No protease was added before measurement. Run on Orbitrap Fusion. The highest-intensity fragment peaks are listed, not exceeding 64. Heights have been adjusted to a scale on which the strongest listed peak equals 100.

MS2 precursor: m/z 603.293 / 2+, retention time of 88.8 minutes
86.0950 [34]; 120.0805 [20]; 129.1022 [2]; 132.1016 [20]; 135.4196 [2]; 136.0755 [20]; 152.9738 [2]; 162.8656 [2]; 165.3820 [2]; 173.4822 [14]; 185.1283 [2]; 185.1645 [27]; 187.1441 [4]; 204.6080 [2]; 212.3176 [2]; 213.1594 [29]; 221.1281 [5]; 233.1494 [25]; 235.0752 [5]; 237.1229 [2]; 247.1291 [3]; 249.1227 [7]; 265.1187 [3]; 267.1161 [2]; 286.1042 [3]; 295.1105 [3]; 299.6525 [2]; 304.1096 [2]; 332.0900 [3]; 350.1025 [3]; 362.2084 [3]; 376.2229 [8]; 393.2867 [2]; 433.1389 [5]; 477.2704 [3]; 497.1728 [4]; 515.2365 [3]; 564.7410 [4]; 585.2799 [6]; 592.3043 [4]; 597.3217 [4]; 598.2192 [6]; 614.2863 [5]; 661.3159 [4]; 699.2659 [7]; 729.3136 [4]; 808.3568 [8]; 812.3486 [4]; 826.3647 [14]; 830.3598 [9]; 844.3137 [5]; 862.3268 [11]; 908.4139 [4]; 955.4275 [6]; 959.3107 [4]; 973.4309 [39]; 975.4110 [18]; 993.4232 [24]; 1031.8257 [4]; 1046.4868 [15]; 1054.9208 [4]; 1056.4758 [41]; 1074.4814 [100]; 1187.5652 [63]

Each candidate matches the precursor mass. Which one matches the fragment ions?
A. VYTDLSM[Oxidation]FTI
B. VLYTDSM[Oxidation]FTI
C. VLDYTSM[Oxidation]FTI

Choice B (VLYTDSM[Oxidation]FTI).

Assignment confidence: 0.99
What each peak is: y1 = 132.1016 | y2 = 233.1494 | y5 = 614.2863 | y6 = 729.3136 | y7 = 830.3598 | y8 = 993.4232 | b2 = 213.1594 | b3 = 376.2229 | b4 = 477.2704 | b7 = 826.3647 | b8 = 973.4309 | b9 = 1074.4814 | y3-H2O = 362.2084 | y7-H2O = 812.3486 | y8-H2O = 975.4110 | b6-H2O = 661.3159 | b7-H2O = 808.3568 | b8-H2O = 955.4275 | b9-H2O = 1056.4758 | a2 = 185.1645 | a9 = 1046.4868 | int. FT-CO = 221.1281 | int. SM[Oxidation] = 235.0752 | int. YT-CO = 237.1229 | int. FT = 249.1227 | int. YT = 265.1187 | int. M[Oxidation]F-CO = 267.1161 | int. M[Oxidation]F = 295.1105 | int. DSM[Oxidation]-H2O = 332.0900 | int. DSM[Oxidation] = 350.1025 | int. DSM[Oxidation]F = 497.1728 | immonium L/I = 86.0950 | immonium F = 120.0805 | immonium Y = 136.0755